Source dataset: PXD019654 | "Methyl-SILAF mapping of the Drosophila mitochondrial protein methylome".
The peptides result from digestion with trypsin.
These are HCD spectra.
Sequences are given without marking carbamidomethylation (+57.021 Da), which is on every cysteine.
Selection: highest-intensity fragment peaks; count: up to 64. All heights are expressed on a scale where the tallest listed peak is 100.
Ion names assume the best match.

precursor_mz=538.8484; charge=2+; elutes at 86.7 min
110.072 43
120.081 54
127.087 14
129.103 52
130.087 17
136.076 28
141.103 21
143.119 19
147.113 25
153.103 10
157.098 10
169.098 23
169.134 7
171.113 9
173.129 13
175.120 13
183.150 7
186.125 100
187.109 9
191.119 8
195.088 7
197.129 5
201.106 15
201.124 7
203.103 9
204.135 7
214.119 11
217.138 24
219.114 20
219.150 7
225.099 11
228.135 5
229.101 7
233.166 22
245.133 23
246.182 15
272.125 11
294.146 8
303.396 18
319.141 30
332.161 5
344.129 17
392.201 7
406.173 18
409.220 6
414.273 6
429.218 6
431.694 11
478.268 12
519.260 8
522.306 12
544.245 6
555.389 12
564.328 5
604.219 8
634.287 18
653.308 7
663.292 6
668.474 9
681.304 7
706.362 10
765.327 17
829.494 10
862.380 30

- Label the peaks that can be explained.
  110.072 immonium H
129.103 y1-H2O
130.087 y1-NH3
143.119 a2
147.113 y1
153.103 b2-H2O
171.113 b2
246.182 y2
409.220 b4
522.306 b5
555.389 y5
668.474 y6

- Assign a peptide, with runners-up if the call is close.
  {"GITHLPIVVK": "99%"}

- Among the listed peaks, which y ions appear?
  y1, y2, y5 and y6.

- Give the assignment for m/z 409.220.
  At m/z 409.220 the ion is b4, which denotes the first 4 residues (GITH), charge 1+.